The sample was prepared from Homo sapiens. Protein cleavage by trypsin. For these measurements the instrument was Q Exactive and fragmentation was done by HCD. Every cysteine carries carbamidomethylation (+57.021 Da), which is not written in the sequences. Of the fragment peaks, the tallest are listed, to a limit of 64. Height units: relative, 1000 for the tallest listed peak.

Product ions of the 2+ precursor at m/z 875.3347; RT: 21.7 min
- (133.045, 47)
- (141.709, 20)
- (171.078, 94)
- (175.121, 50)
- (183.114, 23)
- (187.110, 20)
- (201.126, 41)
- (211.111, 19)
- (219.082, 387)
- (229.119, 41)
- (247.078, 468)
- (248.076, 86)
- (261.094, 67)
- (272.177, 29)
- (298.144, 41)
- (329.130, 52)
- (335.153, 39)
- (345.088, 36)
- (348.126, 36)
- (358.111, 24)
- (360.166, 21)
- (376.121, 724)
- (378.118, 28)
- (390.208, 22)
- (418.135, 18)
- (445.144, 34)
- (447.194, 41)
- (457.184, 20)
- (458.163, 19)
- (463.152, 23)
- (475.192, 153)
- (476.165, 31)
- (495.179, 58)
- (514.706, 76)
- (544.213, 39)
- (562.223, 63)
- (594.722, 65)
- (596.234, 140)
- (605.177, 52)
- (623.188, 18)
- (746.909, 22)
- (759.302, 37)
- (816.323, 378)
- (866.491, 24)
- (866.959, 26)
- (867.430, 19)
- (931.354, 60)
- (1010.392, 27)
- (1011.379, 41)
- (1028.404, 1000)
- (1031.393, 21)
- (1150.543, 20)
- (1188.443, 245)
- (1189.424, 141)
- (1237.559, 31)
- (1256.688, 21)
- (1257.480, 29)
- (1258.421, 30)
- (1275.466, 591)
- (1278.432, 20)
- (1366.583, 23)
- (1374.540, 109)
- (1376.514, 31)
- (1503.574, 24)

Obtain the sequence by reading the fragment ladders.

The uncharged mass of the precursor at m/z 875.3347 (2+) is 1748.655 Da.

y ladder, read from the C-terminal end, beginning with water plus a proton (19.018):
y1 175.121: +156.103 = R
y2 335.153: +160.032 = C(+57.02)
y4 596.234: +261.081 = a gap consistent with C(+57.02) + T, or M(+15.99) + N
y5 759.302: +163.068 = Y
y6 816.323: +57.021 = G
y7 931.354: +115.031 = D
y8 1028.404: +97.050 = P
y9 1188.443: +160.039 = C(+57.02)
y10 1275.466: +87.023 = S
y11 1374.540: +99.074 = V
y12 1503.574: +129.034 = E
Final y -> MH+: 246.09 = a gap consistent with M(+15.99) + V

Here is the b series, read from the N-terminus and starting from a proton (1.007):
b2 247.078: +246.071 = a gap consistent with D + M
b3 376.121: +129.043 = E
b4 475.192: +99.071 = V
b5 562.223: +87.031 = S

Partial sequence: [gap 246.071]EVSCPDGY[gap 261.081]CR.

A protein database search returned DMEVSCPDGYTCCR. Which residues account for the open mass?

- DM: calculated 246.067, observed 246.071
- TC[Carbamidomethyl]: calculated 261.078, observed 261.081
Total: 1748.626 Da calculated, 1748.655 Da from the precursor.

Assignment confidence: 99%
Peaks accounted for: y1 at 175.121 | y2 at 335.153 | y4 at 596.234 | y5 at 759.302 | y6 at 816.323 | y7 at 931.354 | y8 at 1028.404 | y8²⁺ at 514.706 | y9 at 1188.443 | y9²⁺ at 594.722 | y10 at 1275.466 | y11 at 1374.540 | y12 at 1503.574 | b2 at 247.078 | b3 at 376.121 | b4 at 475.192 | b5 at 562.223 | y8-H2O at 1010.392 | y8-NH3 at 1011.379 | b3-H2O at 358.111 | b4-H2O at 457.184 | b5-H2O at 544.213 | a2 at 219.082 | a3 at 348.126 | a4 at 447.194 | int. VS at 187.110 | int. EV-CO at 201.126 | int. EV-H2O at 211.111 | int. EV at 229.119 | int. ME at 261.094 | immonium C(cam) at 133.045